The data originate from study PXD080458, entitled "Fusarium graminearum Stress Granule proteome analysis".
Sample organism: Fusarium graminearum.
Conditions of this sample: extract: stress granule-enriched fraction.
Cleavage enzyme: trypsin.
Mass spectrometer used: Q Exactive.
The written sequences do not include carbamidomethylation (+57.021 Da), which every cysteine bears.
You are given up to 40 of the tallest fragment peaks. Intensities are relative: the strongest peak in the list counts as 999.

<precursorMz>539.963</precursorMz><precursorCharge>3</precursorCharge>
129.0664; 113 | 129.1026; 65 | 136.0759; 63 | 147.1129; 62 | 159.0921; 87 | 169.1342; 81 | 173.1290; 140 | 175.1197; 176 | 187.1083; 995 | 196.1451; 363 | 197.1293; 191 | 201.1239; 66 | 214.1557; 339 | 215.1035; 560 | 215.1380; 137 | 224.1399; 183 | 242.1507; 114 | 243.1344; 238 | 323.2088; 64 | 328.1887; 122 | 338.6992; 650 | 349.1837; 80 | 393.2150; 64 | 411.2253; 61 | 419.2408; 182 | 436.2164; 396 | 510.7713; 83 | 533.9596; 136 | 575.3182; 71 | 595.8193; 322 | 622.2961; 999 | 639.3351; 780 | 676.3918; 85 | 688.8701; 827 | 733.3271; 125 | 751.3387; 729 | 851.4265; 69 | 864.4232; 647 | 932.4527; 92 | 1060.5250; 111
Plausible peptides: {"QIVSLGAGTDTRPFR": 0.99}
Molecular formula: C70H116N22O22 | Backbone bonds with an ion: 7 of 14 | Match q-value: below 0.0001 | Source protein: Leucine carboxyl methyltransferase 1 (PPM1, Q4ICG8) | Protein positions: 116-130 | Taxon: Gibberella zeae | Residues the ladder does not order: Q1-I2, L5-G6, A7-D10, T11-R12, P13-F14
Fragment matches: 175.1197: y1 | 214.1557: a2 | 224.1399: b2-H2O | 242.1507: b2 | 323.2088: b3-H2O | 338.6992: y5 2+ | 411.2253: b4-NH3 | 419.2408: y3 | 510.7713: y9 2+ | 533.9596: prec-H2O 3+ | 595.8193: y11 2+ | 639.3351: y12 2+ | 676.3918: y5 | 688.8701: y13 2+ | 932.4527: y8-NH3 | 1060.5250: y10-NH3